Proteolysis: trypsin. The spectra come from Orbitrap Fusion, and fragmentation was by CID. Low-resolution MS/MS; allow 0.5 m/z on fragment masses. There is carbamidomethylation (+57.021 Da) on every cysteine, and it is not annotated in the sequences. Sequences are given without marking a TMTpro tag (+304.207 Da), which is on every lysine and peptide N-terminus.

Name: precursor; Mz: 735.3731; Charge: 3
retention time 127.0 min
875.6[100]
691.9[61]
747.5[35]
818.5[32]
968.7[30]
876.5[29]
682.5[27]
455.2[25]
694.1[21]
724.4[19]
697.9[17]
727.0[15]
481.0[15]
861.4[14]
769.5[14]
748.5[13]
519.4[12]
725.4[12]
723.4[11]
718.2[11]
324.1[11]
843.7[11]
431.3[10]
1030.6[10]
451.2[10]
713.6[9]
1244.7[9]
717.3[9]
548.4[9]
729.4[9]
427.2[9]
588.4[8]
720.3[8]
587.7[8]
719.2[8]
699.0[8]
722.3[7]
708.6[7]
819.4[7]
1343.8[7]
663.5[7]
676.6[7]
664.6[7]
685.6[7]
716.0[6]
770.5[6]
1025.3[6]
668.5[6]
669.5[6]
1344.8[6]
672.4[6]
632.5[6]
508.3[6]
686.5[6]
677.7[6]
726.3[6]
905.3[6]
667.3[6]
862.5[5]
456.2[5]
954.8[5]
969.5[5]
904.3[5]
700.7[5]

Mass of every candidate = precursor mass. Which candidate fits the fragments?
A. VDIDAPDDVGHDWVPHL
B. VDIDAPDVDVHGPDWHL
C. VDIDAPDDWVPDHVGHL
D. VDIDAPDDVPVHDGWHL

B, namely VDIDAPDVDVHGPDWHL. Matched b and y ions by option: 13 for A, 20 for B, 11 for C and 14 for D.

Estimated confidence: 99%
Peak annotations: 455.2 y3 +WHL, 667.3 y5 +PD, 724.4 y6 +G, 861.4 y7 +H, 431.3 y7²⁺, 481.0 y8²⁺ +V, 587.7 y10²⁺ +VD, 694.1 y12²⁺ +PD, 843.7 y15²⁺ +IDA, 519.4 b2 +VD, 632.5 b3 +I, 747.5 b4 +D, 818.5 b5 +A, 1030.6 b7 +PD, 1244.7 b9 +VD, 1343.8 b10 +V, 672.4 b10²⁺, 769.5 b12²⁺ +HG, 875.6 b14²⁺ +PD, 968.7 b15²⁺ +W, 691.9 b16³⁺ +H, 663.5 b10-H2O²⁺, 456.2 y3 13C, 748.5 b4 13C, 819.4 b5 13C, 862.5 y7 13C, 1344.8 b10 13C